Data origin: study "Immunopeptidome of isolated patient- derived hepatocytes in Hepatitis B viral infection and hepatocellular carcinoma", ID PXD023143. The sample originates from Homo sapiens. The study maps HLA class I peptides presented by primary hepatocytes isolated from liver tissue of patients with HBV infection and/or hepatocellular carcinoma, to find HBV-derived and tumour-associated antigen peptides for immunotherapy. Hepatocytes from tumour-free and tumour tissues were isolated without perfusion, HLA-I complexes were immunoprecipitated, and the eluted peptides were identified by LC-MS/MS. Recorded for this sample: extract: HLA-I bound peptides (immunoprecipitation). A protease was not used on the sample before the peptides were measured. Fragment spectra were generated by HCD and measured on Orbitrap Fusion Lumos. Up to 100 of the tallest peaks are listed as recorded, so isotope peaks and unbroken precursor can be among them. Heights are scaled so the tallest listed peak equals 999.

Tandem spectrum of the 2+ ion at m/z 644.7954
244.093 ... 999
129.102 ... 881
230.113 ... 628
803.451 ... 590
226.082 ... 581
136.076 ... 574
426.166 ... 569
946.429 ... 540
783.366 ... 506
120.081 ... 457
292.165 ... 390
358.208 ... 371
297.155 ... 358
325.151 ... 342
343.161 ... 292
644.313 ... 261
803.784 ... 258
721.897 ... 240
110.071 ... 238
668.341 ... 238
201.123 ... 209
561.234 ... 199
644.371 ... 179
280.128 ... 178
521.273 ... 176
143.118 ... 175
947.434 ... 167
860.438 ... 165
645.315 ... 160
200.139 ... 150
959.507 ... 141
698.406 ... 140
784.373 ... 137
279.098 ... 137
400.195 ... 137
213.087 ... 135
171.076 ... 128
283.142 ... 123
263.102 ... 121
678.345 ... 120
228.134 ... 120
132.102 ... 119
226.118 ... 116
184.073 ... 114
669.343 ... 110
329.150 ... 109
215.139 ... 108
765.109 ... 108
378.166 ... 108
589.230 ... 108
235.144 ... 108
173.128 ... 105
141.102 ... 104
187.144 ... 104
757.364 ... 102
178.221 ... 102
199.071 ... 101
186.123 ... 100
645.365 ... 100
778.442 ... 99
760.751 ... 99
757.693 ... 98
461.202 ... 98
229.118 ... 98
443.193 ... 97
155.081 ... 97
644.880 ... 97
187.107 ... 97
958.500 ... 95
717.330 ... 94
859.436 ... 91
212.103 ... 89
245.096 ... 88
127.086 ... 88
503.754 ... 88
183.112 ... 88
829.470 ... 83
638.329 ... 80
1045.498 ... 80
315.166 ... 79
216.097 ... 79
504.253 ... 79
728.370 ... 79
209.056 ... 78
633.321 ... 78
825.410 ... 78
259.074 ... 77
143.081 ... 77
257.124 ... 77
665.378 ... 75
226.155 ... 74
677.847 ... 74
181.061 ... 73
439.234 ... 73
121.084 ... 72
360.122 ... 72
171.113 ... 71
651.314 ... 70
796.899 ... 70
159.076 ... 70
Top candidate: ENVYDFYKPN [99%]
Monoisotopic mass: 1287.5772 Da | Mass error: -0.7 ppm | Matched intensity: 43% | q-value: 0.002 | Protein: Hydroxymethylglutaryl-CoA synthase, mitochondrial (HMGCS2, P54868) | Location: 236-245 | Measured neutral mass: 1287.576 Da | Residues the ladder does not order: E1-N2, P9-N10
Assigned peaks: 120.081 = immonium F, 121.084 = immonium F 13C, 136.076 = immonium Y, 212.103 = y2-H2O, 213.087 = y2-NH3, 216.097 = a2, 226.082 = b2-H2O, 230.113 = y2, 244.093 = b2, 245.096 = b2 13C, 315.166 = a3, 325.151 = b3-H2O, 343.161 = b3, 358.208 = y3, 378.166 = int. VYD, 426.166 = int. YDF, 439.234 = int. FYK, 521.273 = y4, 589.230 = int. YDFY, 651.314 = y5-NH3, 668.341 = y5, 669.343 = y5 13C, 783.366 = y6, 784.373 = y6 13C, 946.429 = y7, 947.434 = y7 13C, 1045.498 = y8